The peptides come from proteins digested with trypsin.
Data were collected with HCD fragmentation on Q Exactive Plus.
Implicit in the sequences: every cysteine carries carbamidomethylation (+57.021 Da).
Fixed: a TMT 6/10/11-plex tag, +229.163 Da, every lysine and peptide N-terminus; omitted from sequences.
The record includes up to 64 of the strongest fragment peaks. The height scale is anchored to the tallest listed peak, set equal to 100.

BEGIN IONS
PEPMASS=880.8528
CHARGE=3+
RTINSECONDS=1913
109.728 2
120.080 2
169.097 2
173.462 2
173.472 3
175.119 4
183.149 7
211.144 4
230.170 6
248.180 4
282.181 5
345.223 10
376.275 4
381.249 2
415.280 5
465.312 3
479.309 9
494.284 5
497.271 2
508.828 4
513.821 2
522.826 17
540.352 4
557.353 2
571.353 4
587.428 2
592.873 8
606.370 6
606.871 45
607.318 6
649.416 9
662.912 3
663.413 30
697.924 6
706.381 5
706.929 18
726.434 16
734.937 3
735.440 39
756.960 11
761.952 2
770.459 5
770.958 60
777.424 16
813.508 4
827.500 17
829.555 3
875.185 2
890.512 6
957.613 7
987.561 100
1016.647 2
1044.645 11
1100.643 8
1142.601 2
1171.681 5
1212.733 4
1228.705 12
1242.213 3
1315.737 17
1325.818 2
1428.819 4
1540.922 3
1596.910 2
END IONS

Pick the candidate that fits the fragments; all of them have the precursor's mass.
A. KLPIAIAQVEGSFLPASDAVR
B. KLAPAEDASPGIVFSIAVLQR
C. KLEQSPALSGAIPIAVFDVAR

Best fit: C
The number of matched b and y ions is 3 for A, 2 for B and 30 for C.

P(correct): 99%
Annotated peaks:
175.12,y1
345.22,y3
607.32,y5
706.38,y6
777.42,y7
890.51,y8
987.56,y9
494.28,y9^2
1100.64,y10
1171.68,y11
1228.71,y12
1315.74,y13
1428.82,y14
1596.91,y16
587.43,b1
829.56,b3
415.28,b3^2
957.61,b4
479.31,b4^2
1044.65,b5
522.83,b5^2
571.35,b6^2
1212.73,b7
606.87,b7^2
1325.82,b8
663.41,b8^2
706.93,b9^2
735.44,b10^2
770.96,b11^2
827.50,b12^2
513.82,b5-H2O^2
697.92,b9-H2O^2
726.43,b10-H2O^2
761.95,b11-H2O^2
1016.65,a5
875.19,p-NH3^3
169.10,int(PA)
183.15,int(IP-CO)
211.14,int(IP)
282.18,int(PAL)
381.25,int(PIAV)
497.27,int(PALSGA)
120.08,imm F
230.17,whole tag